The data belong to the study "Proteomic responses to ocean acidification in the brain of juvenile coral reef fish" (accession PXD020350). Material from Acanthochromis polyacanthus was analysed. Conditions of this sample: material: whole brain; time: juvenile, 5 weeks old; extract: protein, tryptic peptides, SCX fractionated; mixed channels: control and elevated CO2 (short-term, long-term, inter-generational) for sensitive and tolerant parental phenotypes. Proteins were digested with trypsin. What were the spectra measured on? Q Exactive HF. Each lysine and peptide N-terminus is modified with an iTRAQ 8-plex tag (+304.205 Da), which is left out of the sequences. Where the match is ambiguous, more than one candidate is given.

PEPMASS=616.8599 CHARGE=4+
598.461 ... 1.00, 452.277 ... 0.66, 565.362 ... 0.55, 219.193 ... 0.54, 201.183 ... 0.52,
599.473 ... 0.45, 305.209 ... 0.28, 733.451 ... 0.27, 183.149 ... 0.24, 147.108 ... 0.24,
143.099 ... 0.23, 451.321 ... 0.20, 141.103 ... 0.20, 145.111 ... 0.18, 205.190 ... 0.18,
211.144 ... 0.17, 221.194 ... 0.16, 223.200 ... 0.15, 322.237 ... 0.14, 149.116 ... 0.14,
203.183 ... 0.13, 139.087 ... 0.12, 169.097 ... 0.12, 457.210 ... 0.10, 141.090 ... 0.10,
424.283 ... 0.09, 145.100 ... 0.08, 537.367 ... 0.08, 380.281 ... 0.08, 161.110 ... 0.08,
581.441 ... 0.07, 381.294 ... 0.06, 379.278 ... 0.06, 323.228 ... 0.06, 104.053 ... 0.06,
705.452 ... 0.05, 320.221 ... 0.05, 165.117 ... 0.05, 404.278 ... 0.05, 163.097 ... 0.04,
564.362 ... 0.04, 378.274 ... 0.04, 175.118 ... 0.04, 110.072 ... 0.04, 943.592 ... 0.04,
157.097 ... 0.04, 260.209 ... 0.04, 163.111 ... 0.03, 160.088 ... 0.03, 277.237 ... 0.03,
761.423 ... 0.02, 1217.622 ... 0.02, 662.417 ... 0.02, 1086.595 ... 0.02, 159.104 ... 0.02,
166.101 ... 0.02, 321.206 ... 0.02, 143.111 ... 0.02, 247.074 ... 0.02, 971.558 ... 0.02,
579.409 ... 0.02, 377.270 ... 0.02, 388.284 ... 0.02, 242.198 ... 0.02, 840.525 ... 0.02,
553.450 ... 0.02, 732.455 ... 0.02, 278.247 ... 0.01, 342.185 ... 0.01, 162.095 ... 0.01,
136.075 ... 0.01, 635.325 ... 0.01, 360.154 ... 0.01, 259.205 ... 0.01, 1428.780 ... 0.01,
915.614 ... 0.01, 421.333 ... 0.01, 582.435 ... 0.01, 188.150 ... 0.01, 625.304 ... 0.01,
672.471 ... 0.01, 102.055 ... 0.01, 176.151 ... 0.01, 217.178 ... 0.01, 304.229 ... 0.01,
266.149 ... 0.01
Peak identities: y1 = 451.32; y7 2+ = 761.42; b1 = 452.28; b2 = 565.36; b3 = 662.42; b4 = 733.45; b6 = 943.59; y4-NH3 2+ = 564.36; a1 = 424.28; a2 = 537.37; int PAP = 266.15; int PLM = 342.19; int PLMD = 457.21; int PAPLMD = 625.30; imm. M = 104.05
Top candidate: FIPAPLMDMFNKK (99%)
Modifications: only the fixed ones; Calculated monoisotopic mass: 2463.4150 Da; Error: -1.8 ppm; Matched intensity: 24%; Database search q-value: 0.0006; Protein match: Complexin-1 (CPLX1, A0A3Q1ENJ0); Organism: Acanthochromis polyacanthus; Neutral mass: 2463.410 Da; Residues whose order the peaks leave open: P5-L6, M7-K12